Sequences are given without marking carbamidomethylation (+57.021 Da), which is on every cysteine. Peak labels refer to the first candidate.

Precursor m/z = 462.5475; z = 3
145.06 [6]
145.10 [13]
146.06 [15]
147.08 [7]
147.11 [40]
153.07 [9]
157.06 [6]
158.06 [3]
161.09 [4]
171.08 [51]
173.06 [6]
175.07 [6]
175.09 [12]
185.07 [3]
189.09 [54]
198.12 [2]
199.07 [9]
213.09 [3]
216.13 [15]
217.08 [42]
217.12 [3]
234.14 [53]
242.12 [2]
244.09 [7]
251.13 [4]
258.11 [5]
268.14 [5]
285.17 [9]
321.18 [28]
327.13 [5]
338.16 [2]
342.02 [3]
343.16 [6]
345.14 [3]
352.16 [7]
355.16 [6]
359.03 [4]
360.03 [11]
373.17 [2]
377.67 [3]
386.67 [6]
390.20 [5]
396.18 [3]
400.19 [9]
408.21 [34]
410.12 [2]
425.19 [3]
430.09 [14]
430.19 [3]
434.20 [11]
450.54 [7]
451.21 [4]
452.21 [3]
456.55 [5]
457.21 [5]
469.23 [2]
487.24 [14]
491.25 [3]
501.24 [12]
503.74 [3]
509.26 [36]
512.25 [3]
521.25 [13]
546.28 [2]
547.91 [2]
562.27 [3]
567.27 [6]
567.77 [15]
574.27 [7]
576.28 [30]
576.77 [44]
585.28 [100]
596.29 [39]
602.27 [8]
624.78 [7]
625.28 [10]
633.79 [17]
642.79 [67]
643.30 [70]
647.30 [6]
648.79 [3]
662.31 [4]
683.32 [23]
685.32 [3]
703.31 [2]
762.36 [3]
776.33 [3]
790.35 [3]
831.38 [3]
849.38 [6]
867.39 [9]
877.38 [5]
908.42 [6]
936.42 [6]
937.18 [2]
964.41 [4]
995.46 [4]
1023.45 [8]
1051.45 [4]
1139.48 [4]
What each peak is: 585.28 [y10 2+] | 643.30 [y11 2+ iso1] | 642.79 [y11 2+] | 189.09 [a2] | 234.14 [y2] | 576.77 [y10-NH3 2+] | 217.08 [b2] | 147.11 [y1] | 596.29 [y6] | 509.26 [y5] | 408.21 [y4] | 576.28 [y10-H2O 2+] | 321.18 [y3] | 683.32 [y7] | 633.79 [y11-H2O 2+] | 216.13 [y2-H2O] | 487.24 [internal-QRW[+15.9949]] | 521.25 [y9 2+] | 501.24 [b4] | 434.20 [y8-H2O 2+] | 867.39 [y8-H2O] | 285.17 [internal-QR] | 199.07 [b2-H2O] | 400.19 [internal-DQR] | 602.27 [internal-DQRW[+15.9949]] | 574.27 [internal-QRW[+15.9949]S] | 352.16 [b5 2+] | 147.08 [internal-SS-CO] | 244.09 [internal-DQ] | 849.38 [a7] | 157.06 [internal-SS-H2O] | 343.16 [b5-H2O 2+] | 175.07 [internal-SS] | 386.67 [b6-H2O 2+] | 877.38 [b7] | 456.55 [precursor-H2O 3+] | 327.13 [b3-H2O] | 390.20 [y4-H2O] | 161.09 [y3 2+] | 251.13 [b4 2+] | 491.25 [y5-H2O] | 512.25 [y9-H2O 2+] | 217.12 [y2-NH3] | 790.35 [b6] | 430.19 [b7-H2O 2+] | 345.14 [b3] | 762.36 [a6] | 242.12 [b4-H2O 2+] | 703.31 [b5]
Possible sequences:
  TDQRW[+15.9949]SSTSSSK (probable)
Molecular formula: C55H88N18O24; Error: -0.9 ppm; Explained intensity: 74%; Cleavages seen: 11 of 11; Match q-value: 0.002; Protein: Double-strand break repair protein MRE11 (MRE11, P49959); Species: Homo sapiens

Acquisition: The sample analysed here came from Homo sapiens. Crosslinking mass spectrometry of purified recombinant human MRE11-RAD50-NBS1 (MRN) complex bound to DNA in the presence of ATM, to support cryo-EM structural models of DNA end sensing. One crosslinked gel sample was injected twice with two stepped collision energy settings. Digested with trypsin. Measured on Orbitrap Exploris 480. Peaks come from MaxQuant's processed lists, in which most multiply charged fragments are given as 1+.